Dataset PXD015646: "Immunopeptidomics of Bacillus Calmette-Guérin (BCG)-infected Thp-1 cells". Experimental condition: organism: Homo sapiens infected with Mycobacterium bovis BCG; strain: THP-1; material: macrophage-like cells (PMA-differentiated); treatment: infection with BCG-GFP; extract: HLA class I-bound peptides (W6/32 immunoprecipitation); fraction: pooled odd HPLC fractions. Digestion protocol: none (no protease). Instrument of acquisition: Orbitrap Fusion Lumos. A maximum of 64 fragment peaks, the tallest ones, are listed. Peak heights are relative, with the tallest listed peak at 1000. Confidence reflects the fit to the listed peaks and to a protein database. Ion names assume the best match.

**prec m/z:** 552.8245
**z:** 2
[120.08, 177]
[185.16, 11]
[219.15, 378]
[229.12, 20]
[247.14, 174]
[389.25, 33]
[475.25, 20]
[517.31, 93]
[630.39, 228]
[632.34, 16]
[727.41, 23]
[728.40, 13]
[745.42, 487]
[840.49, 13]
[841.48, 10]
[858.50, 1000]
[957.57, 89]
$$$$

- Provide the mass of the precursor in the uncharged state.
  In daltons, 1103.634, from (m/z − 1.00728) × 2.

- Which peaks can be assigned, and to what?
  120.08 (imm. F), 219.15 (a2+), 229.12 (int(ID)), 247.14 (b2+), 389.25 (y3+), 475.25 (b4+), 517.31 (y4+), 630.39 (y5+), 727.41 (y6-H2O+), 728.40 (y6-NH3+), 745.42 (y6+), 840.49 (y7-H2O+), 841.48 (y7-NH3+), 858.50 (y7+), 957.57 (y8+)

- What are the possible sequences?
  #1 FVIDLQTRL (almost certain, 99%)

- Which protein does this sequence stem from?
  RNA-binding protein 39 (RBM39, Q14498, Homo sapiens), residues 395 to 403.

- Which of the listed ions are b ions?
  b2 and b4.